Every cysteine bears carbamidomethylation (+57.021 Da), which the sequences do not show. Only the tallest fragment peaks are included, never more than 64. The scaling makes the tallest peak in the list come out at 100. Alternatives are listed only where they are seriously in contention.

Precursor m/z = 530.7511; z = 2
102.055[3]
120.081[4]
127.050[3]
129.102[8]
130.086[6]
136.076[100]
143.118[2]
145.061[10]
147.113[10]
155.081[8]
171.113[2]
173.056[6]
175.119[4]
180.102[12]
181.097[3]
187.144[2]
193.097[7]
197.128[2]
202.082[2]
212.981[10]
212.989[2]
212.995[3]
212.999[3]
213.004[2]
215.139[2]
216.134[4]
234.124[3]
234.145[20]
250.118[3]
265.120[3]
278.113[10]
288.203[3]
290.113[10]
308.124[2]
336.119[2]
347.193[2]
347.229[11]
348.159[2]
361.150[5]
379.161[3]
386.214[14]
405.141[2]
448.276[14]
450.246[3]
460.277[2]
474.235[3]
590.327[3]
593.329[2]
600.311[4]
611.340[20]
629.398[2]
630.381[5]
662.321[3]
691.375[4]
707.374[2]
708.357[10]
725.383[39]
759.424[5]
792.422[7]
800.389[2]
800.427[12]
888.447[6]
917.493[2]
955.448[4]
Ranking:
1. DGYNYTLSK (firm)
Mods: none | Monoisotopic mass: 1059.4873 Da | Cleavages seen: 7 of 8 | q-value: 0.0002 | Protein match: Protein S100-A11 (S100A11, P31949) | Organism: Homo sapiens | Neutral mass: 1059.488 Da | Order taken from the database: D1-G2
Ion assignments: 147.11 y1 +K | 234.15 y2 +S | 347.23 y3 +L | 448.28 y4 +T | 611.34 y5 +Y | 725.38 y6 +N | 888.45 y7 +Y | 173.06 b2 +DG | 336.12 b3 +Y | 129.10 y1-H2O | 130.09 y1-NH3 | 216.13 y2-H2O | 593.33 y5-H2O | 707.37 y6-H2O | 708.36 y6-NH3 | 145.06 a2 | 308.12 a3 | 187.14 TL-CO internal | 197.13 TL-H2O internal | 215.14 TL internal | 250.12 YN-CO internal | 265.12 YT internal | 278.11 YN internal | 361.15 NYT-H2O internal | 379.16 NYT internal | 136.08 Imm-Y

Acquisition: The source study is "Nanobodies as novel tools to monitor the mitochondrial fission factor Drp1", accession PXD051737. Biological source: Homo sapiens. Experimental condition: strain: U2OS; material: cell lysate pull-down (bound fraction); extract: nanotrap immunoprecipitation. The sample was digested using trypsin. The peptides were measured on Q Exactive HF. Fragment m/z values are singly charged equivalents where a charge could be assigned, and as recorded otherwise.